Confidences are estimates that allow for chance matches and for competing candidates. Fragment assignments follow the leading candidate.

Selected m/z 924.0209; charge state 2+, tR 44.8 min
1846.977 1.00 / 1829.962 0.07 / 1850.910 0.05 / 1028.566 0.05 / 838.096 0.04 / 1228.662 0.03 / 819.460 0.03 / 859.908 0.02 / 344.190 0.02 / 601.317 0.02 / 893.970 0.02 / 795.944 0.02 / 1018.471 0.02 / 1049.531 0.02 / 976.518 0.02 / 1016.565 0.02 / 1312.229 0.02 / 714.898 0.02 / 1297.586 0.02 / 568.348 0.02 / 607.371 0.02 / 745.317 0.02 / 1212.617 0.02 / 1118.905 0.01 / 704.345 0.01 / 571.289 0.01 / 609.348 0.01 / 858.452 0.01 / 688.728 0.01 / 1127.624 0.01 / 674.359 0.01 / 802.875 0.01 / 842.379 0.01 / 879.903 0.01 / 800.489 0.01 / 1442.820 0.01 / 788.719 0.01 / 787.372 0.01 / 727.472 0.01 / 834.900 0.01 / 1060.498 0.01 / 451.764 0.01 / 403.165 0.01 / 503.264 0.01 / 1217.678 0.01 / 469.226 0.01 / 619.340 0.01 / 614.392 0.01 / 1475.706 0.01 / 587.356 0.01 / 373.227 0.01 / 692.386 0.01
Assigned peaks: 614.392 is y6, 727.472 is y7 +L, 1028.566 is y10 +GDE, 1127.624 is y11 +V, 1228.662 is y12 +T, 1442.820 is y14 +TI, 619.340 is b5, 819.460 is b7 +TV
Possible sequences:
* EKFTITVGDELPSGILK (fairly confident)
Modifications: none
Chemical formula: C84H139N19O27
Explained intensity: 9%
Bond coverage: 6 of 16
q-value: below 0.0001
Protein: DNA-directed RNA polymerase subunit beta (rpoB, A5FIJ3)
Location: 1015-1031

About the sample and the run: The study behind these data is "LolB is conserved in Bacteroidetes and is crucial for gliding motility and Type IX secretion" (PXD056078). Sample: Flavobacterium johnsoniae. The peptides come from proteins digested with trypsin. Note that the instrument was timsTOF Pro.